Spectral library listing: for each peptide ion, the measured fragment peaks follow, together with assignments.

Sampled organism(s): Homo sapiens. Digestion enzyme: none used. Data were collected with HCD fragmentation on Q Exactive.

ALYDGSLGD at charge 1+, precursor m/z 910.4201
129.103	15.7
136.077	86.4 imm. Y
157.135	41.2 a2
185.130	54.6 b2
201.125	15.3
240.136	33.0 internal GSL-H2O
242.079	13.1 internal DGS-H2O
244.094	13.0
254.152	28.6
258.147	14.7 internal GSL
260.090	30.5 internal DGS
279.100	24.1
304.152	34.6 y3
311.173	16.9
315.168	13.7 internal GSLG
329.184	22.4
336.121	37.3 internal YDG
348.194	17.6 b3
355.164	48.1
357.179	20.4
367.237	25.2
373.174	30.1 y4-H2O
392.184	23.2 internal LYD
405.143	37.3
407.159	13.6
412.185	14.1
417.216	12.9
423.154	28.0 internal YDGS
426.201	39.7
430.197	27.3 y5-H2O
444.212	54.4
448.209	18.7 y5
463.222	36.6 b4
470.264	16.2
476.181	15.2
490.233	15.6
492.249	17.4 a5
494.192	13.7
508.244	16.5
518.228	31.5
520.244	23.9 b5
536.239	22.8
539.286	32.6
544.244	21.0
557.296	20.2
561.271	25.9
562.254	29.0
563.234	22.6 y6
571.255	21.7
579.282	36.2 a6
588.307	13.2
589.266	100.0 b6-H2O
607.276	74.0 b6
657.328	18.2
674.356	35.6
675.339	15.1
682.347	18.6
684.340	15.2
692.366	29.8 a7
702.351	45.3 b7-H2O
708.288	14.4 y7-H2O
720.362	23.1 b7
726.299	47.3 y7
759.373	14.0 b8-H2O
Confidence: very strong, 99%

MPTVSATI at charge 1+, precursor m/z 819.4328
86.097	43.4 imm. L/I
104.054	19.6 imm. M
110.072	15.6
120.082	15.4
129.103	56.8
136.077	14.3
173.093	8.0 internal AT
173.130	10.5 internal TV-CO
181.098	32.5 internal PT-H2O
199.109	28.7 internal PT
201.107	23.5 a2
201.125	14.1 internal TV
229.102	35.4 b2
233.151	20.5 y2
240.136	9.8
254.152	8.7
260.126	11.9 internal SAT
270.147	8.6
270.183	10.9
280.168	50.3 internal PTV-H2O
298.178	50.7 internal PTV
312.140	71.1
330.150	100.0 b3
341.184	15.8
357.198	10.0
359.195	12.8 internal TVSA
367.200	33.4
373.211	15.8 y4-H2O
383.214	24.3
385.211	24.3 internal PTVS
393.198	12.5
399.171	7.9
401.225	59.2 a4
411.209	91.5 b4-H2O
420.227	17.4
429.219	69.8 b4
438.238	38.1
452.199	16.5
456.249	30.6 internal PTVSA
470.209	11.3
472.280	10.8 y5-H2O
480.231	11.4
488.258	9.2 a5
490.290	10.0 y5
493.281	8.3
498.242	43.3 b5-H2O
511.291	15.6
516.252	59.7 b5
521.274	8.1
539.287	27.2
541.285	15.7
551.269	24.9
557.297	18.1 internal PTVSAT
559.295	23.5 a6
569.279	68.8 b6-H2O
587.290	50.1 b6
652.316	13.0
660.343	10.9 a7
670.327	44.8 b7-H2O
688.337	31.1 b7
688.396	19.6 y7
706.344	7.9
783.413	9.1
801.425	47.4 parent-H2O
Confidence: very strong, 99%

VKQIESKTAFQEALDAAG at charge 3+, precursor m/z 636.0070
157.135	10.2 internal AL-CO
159.078	11.3 internal DA-CO
173.093	5.3 internal TA
173.130	14.6
177.113	12.2
183.150	6.1
185.130	10.7 internal AL
187.073	12.8 internal DA
197.130	6.0
201.125	11.1 internal LD-CO
218.115	8.1 y3
228.172	28.2 b2
229.120	21.5 internal LD
258.110	11.5 internal QE
276.136	7.8 internal FQ
300.158	16.0 internal ALD
329.148	6.0 internal QEA
356.232	15.8 b3
371.195	5.4 internal QIE
398.242	7.6 b7-H2O^2+
420.906	5.4
429.200	5.2 internal EALD
463.920	12.5
469.317	11.9 b4
487.600	5.4
566.826	6.2 b10^2+
575.338	6.4
598.361	17.4 b5
600.880	6.7
630.855	15.1 b11^2+
645.313	5.3
646.316	6.2 y7
685.394	6.9 b6
686.379	6.5 b12-H2O^2+
686.867	6.6 b12-NH3^2+
695.377	51.3 b12^2+
708.389	5.5
716.900	10.3
721.891	15.5 b13-H2O^2+
722.389	16.6 b13-NH3^2+
730.896	69.2 b13^2+
773.443	5.3
778.932	6.7 b14-NH3^2+
787.440	14.4 b14^2+
787.941	16.3 b14^2+ isotope
788.911	6.3
792.394	6.1
801.454	8.6
823.927	6.2
835.947	5.3 b15-H2O^2+
836.445	13.5 b15-NH3^2+
844.953	100.0 b15^2+
863.435	5.7
871.466	6.8 b16-H2O^2+
880.472	17.8 b16^2+
914.540	7.0 b8
985.576	7.9 b9
1091.544	8.7
1132.646	8.4 b10
1162.580	5.8
1220.585	9.8
1260.707	5.9 b11
1333.672	8.1
1461.739	9.2
Confidence: very strong, 99%